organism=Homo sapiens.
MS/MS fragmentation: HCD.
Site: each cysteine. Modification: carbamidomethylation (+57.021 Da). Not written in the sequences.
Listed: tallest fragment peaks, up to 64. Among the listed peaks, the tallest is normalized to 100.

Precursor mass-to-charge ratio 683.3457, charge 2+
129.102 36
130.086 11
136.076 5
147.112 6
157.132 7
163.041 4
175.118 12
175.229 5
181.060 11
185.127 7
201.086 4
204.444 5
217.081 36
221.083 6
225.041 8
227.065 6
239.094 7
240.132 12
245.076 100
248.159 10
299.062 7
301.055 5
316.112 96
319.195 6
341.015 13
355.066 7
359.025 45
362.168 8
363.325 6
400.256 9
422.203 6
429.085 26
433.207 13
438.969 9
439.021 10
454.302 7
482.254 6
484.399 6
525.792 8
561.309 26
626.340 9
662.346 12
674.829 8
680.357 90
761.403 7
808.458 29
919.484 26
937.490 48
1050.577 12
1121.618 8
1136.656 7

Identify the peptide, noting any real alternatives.
1. DEAIEKPTYATK, 99%

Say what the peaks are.
| m/z | ion |
|---|---|
| 129.102 | y1-H2O |
| 130.086 | y1-NH3 |
| 136.076 | immonium Y |
| 147.112 | y1 |
| 157.132 | internal AI-CO |
| 185.127 | internal AI |
| 201.086 | internal EA |
| 217.081 | a2 |
| 227.065 | b2-H2O |
| 245.076 | b2 |
| 248.159 | y2 |
| 316.112 | b3 |
| 319.195 | y3 |
| 362.168 | internal PTY |
| 433.207 | internal PTYA |
| 482.254 | y4 |
| 525.792 | y9^2+ |
| 561.309 | y10^2+ |
| 662.346 | y6-H2O |
| 674.829 | p-NH3^2+ |
| 680.357 | y6 |
| 808.458 | y7 |
| 919.484 | y8-H2O |
| 937.490 | y8 |
| 1050.577 | y9 |
| 1121.618 | y10 |

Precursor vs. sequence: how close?
Calc. m/z 683.3485, error -4.0 ppm.

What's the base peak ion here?
The ion b2 gives the peak at m/z 245.076; it corresponds to the first 2 residues (DE), charge 1+.

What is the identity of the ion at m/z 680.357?
Identity of m/z 680.357: y6 - the last 6 residues (PTYATK), charge 1+.

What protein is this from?
Actin-related protein 3 (ACTR3, P61158), residues 64 to 75.